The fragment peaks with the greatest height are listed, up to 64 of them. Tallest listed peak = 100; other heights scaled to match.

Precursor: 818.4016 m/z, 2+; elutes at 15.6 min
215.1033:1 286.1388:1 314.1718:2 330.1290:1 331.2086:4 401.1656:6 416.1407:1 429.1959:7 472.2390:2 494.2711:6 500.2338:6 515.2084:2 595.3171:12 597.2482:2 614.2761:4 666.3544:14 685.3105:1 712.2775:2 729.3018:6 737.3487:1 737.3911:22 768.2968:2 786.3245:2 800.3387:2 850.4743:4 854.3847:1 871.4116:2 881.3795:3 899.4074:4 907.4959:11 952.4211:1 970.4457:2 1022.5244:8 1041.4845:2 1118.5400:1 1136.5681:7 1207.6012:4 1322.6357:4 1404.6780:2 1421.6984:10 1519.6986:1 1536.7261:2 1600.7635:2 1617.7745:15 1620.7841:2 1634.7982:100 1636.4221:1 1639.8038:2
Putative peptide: VDVDANN(deam)GLAATYGVR
Probability correct: 0.99
Competing matches: none
PTMs: deamidation on N7
Molecular formula: C69H110N20O26
Bonds covered: 13 of 15
Annotated peaks: 737.3911 is y(7); 666.3544 is y(6); 595.3171 is y(5); 907.4959 is y(9); 1421.6984 is y(14); 1022.5244 is y(10); 1136.5681 is y(11); 429.1959 is b(4); 500.2338 is b(5); 729.3018 is b(7); 494.2711 is y(4); 401.1656 is internal-DVDA; 1322.6357 is y(13); 899.4074 is b(9); 1207.6012 is y(12); 850.4743 is y(8); 614.2761 is b(6); 331.2086 is y(3); 970.4457 is b(10); 472.2390 is a(5); 786.3245 is b(8); 314.1718 is b(3); 1041.4845 is b(11); 597.2482 is b(6)-NH3; 1404.6780 is y(14)-NH3; 871.4116 is a(9); 1536.7261 is y(15); 712.2775 is b(7)-NH3; 330.1290 is internal-DVD; 215.1033 is b(2); 1519.6986 is y(15)-NH3; 286.1388 is internal-VDA; 416.1407 is internal-DANN(deam)

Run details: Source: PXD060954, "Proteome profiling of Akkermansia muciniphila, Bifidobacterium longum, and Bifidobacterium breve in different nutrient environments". Sample organism: Akkermansia muciniphila ATCC BAA-835. The enzyme used for digestion was trypsin. MS instrument: timsTOF Pro.